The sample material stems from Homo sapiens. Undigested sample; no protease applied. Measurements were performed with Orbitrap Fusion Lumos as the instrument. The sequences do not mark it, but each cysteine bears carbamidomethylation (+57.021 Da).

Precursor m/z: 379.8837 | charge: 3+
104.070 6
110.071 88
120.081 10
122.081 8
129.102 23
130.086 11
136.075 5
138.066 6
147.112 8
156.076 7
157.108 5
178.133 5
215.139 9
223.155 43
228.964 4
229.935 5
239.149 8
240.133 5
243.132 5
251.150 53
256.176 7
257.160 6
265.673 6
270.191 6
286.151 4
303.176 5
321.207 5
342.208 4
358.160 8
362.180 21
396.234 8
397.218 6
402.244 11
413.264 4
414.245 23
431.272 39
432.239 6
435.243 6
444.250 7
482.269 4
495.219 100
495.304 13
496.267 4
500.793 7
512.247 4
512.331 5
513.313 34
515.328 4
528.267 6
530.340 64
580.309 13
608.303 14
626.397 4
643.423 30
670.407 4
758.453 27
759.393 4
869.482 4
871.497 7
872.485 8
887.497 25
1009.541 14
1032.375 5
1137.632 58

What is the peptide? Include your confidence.
HLEDIVRQK
How sure: near certain, 99%
Close rivals: none

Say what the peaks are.
495.219,b4+
110.071,H immonium
530.340,y4+
1137.632,precursor+
251.150,b2+
223.155,a2+
431.272,y3+
513.313,y4-NH3+
643.423,y5+
758.453,y6+
887.497,y7+
414.245,y3-NH3+
129.102,y1-H2O+
362.180,b3-H2O+
608.303,b5+
580.309,a5+
130.086,y1-NH3+
215.139,internal LE-CO
147.112,y1+
358.160,internal LED
500.793,y8++
256.176,internal VR
444.250,y7++
435.243,y7-H2O++
265.673,y4++
257.160,y4-NH3++
432.239,b7++
512.331,y4-H2O+
243.132,internal LE
626.397,y5-NH3+
413.264,y3-H2O+
496.267,b8++
869.482,y7-H2O+

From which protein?
E3 ubiquitin-protein ligase TRIP12 (TRIP12, Q14669), residues 1751 to 1759.

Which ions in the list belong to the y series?
y1, y3, y4, y5, y6, y7 and y8.

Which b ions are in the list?
b2, b4, b5, b7 and b8.

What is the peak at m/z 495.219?
The identity of the m/z 495.219 peak is b4+: the first 4 residues (HLED), charge 1+.